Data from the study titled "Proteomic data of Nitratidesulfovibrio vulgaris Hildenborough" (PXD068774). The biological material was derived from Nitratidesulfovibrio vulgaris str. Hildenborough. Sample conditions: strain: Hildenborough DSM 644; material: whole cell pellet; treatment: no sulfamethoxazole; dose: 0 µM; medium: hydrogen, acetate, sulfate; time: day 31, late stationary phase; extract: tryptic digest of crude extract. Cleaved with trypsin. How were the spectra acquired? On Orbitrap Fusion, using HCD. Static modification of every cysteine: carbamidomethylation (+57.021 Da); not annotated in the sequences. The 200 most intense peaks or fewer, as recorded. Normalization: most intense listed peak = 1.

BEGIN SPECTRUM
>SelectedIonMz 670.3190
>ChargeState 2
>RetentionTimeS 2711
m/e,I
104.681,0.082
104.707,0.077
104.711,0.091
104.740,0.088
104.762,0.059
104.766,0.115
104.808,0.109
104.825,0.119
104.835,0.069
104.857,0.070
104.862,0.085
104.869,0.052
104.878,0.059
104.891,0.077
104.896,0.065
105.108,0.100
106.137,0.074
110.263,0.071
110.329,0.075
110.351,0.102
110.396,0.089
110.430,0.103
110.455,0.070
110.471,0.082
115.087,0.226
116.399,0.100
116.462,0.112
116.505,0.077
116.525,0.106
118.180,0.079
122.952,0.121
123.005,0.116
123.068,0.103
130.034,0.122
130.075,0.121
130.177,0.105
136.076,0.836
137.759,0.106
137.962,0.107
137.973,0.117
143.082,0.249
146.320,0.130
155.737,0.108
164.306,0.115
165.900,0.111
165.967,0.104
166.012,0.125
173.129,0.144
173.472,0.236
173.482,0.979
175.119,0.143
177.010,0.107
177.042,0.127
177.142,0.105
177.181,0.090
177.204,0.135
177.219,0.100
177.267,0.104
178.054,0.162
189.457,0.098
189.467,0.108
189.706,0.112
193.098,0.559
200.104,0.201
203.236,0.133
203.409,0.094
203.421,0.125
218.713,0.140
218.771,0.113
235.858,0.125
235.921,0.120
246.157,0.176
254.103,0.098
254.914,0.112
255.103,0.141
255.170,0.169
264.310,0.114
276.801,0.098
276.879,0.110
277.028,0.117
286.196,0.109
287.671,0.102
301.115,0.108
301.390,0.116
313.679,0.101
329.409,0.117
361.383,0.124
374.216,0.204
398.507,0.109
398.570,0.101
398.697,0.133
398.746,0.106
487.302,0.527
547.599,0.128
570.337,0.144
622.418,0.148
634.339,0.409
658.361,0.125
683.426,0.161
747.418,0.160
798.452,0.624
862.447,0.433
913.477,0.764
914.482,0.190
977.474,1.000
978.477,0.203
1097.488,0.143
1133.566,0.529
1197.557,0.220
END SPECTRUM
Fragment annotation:
175.119	y1 +R
246.157	y2 +A
374.216	y3 +Q
487.302	y4 +I
634.339	y5 +M(+15.99)
747.418	y6 +L
862.447	y7 +D
977.474	y8 +D
1197.557	y10 +GY
143.082	b2 +AA
200.104	b3 +G
570.337	y5-CH4SO
683.426	y6-CH4SO
798.452	y7-CH4SO
913.477	y8-CH4SO
1133.566	y10-CH4SO
115.087	a2
136.076	imm. Y
914.482	y8-CH4SO+i
978.477	y8+i
Proposed peptides:
#1 AAGYDDLM(+15.99)IQAR	0.99
Modifications: oxidation on M8; Elemental formula: C56H90N16O20S; Calculated mass: 1338.6238 Da; Intensity explained: 40%; Species: Nitratidesulfovibrio vulgaris; Observed mass: 1338.623 Da; Residues whose order the peaks leave open: none